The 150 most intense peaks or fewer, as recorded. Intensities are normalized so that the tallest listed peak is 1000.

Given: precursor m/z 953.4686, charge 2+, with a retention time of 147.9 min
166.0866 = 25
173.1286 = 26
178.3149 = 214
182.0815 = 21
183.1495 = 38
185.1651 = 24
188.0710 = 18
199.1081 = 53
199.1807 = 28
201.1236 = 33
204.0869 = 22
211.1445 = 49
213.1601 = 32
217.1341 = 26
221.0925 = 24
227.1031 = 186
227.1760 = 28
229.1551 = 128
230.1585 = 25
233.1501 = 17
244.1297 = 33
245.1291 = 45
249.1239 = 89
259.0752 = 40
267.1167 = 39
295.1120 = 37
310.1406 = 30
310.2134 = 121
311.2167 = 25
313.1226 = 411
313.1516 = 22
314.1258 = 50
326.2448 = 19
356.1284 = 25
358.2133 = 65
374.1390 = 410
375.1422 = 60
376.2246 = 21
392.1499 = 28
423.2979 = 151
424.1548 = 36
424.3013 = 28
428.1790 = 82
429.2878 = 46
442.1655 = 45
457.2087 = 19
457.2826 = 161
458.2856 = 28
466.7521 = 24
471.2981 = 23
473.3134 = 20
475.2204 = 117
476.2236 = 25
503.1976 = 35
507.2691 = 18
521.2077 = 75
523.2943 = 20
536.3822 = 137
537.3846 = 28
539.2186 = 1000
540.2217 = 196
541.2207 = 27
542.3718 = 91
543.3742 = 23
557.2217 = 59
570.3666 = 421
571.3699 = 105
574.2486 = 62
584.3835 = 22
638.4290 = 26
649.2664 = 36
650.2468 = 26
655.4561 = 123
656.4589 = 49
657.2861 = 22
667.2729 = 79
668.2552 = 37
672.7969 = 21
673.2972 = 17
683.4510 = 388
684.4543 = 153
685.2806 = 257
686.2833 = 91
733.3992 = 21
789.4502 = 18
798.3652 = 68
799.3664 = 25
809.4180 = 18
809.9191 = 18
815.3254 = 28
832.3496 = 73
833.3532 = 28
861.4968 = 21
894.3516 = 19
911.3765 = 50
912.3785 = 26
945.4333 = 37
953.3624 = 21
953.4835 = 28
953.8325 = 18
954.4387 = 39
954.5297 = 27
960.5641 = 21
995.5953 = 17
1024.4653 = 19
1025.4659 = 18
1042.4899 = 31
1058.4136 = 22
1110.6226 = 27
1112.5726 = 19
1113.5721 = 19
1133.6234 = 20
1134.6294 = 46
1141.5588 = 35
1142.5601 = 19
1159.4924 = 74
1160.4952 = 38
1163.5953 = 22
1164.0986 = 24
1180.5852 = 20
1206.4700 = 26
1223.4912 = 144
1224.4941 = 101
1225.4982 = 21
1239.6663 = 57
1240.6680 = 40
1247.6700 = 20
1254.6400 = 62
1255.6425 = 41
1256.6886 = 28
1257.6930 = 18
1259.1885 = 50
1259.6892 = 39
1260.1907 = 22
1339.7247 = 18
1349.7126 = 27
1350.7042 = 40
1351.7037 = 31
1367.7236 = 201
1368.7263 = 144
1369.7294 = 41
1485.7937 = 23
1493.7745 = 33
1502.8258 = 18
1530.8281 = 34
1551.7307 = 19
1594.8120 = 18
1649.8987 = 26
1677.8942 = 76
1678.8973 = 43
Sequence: FPIVIIPTNDEQPEM[Oxidation]F
Confidence: 99%
Theoretical neutral mass: 1904.9230 Da
Precursor mass error: -0.2 ppm
Backbone bonds with an ion: 12 of 15
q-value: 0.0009
Source protein: FRAS1-related extracellular matrix protein 2 (FREM2, Q5SZK8)
Organism: Homo sapiens
Observed mass: 1904.923 Da
Marked peaks: 166.0866 [y1 +F], 313.1226 [y2 +M[Oxidation]], 442.1655 [y3 +E], 539.2186 [y4 +P], 667.2729 [y5 +Q], 1223.4912 [y10], 245.1291 [b2 +FP], 358.2133 [b3 +I], 457.2826 [b4 +V], 570.3666 [b5 +I], 683.4510 [b6 +I], 995.5953 [b9 +PTN], 1110.6226 [b10 +D], 1239.6663 [b11 +E], 1367.7236 [b12 +Q], 249.1239 [y2-CH4SO], 295.1120 [y2-H2O], 424.1548 [y3-H2O], 475.2204 [y4-CH4SO], 521.2077 [y4-H2O], 649.2664 [y5-H2O], 650.2468 [y5-NH3], 1159.4924 [y10-CH4SO], 1206.4700 [y10-NH3], 1349.7126 [b12-H2O], 1350.7042 [b12-NH3], 217.1341 [a2], 429.2878 [a4], 542.3718 [a5], 655.4561 [a6], 1339.7247 [a12], 183.1495 [int PI-CO], 185.1651 [int IV-CO], 199.1081 [int PT], 199.1807 [int II-CO], 211.1445 [int PI], 213.1601 [int IV], 227.1031 [int PE], 227.1760 [int II], 310.2134 [int PIV], 313.1516 [int PTN], 326.2448 [int IVI], 356.1284 [int PEM[Oxidation]-H2O], 374.1390 [int PEM[Oxidation]], 423.2979 [int PIVI], 428.1790 [int PTND], 536.3822 [int PIVII], 557.2217 [int PTNDE], 685.2806 [int PTNDEQ], 311.2167 [int PIV M+1], 314.1258 [y2 M+1], 375.1422 [int PEM[Oxidation] M+1], 424.3013 [int PIVI M+1], 458.2856 [b4 M+1], 476.2236 [y4-CH4SO M+1], 537.3846 [int PIVII M+1], 540.2217 [y4 M+1], 541.2207 [y4 M+2], 543.3742 [a5 M+1], 571.3699 [b5 M+1], 656.4589 [a6 M+1], 684.4543 [b6 M+1], 686.2833 [int PTNDEQ M+1], 1160.4952 [y10-CH4SO M+1], 1224.4941 [y10 M+1], 1225.4982 [y10 M+2], 1240.6680 [b11 M+1], 1351.7037 [b12-NH3 M+1], 1368.7263 [b12 M+1], 1369.7294 [b12 M+2]

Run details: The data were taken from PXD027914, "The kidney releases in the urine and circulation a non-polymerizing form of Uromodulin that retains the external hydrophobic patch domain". Sample: Homo sapiens. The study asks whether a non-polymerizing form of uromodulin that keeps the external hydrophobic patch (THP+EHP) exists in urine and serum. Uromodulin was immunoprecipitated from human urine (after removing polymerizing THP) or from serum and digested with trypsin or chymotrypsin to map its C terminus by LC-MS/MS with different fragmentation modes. Enzyme: chymotrypsin. The technique used to fragment the peptides was HCD.